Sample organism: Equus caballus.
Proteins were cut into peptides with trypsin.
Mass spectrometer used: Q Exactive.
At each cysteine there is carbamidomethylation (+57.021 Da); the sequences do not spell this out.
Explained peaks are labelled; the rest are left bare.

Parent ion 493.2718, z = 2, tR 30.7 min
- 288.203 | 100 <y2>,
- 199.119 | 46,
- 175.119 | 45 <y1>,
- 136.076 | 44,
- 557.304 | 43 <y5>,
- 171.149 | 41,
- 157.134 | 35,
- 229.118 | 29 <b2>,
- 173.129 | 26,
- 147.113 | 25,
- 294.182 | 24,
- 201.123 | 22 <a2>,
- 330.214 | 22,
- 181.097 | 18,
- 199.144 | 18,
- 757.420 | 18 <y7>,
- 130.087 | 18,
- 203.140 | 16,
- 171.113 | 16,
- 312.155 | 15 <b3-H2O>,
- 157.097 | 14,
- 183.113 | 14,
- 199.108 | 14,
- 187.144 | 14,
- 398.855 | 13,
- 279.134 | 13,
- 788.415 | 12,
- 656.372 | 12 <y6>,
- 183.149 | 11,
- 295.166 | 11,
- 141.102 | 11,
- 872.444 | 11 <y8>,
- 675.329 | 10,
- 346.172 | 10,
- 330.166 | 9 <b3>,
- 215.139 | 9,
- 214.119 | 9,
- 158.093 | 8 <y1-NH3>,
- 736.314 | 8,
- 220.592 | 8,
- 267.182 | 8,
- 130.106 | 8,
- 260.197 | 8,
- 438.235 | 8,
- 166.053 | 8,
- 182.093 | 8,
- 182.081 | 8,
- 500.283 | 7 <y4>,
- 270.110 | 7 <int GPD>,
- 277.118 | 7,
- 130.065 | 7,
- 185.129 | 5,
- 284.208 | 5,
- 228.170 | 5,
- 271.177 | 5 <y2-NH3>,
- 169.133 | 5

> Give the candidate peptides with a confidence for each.
IDTVGPDIR
Match confidence: 0.99
Next best: none found

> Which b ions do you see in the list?
b2 and b3.

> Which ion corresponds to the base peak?
What appears at m/z 288.203 is y2, namely the last 2 residues (IR), charge 1+.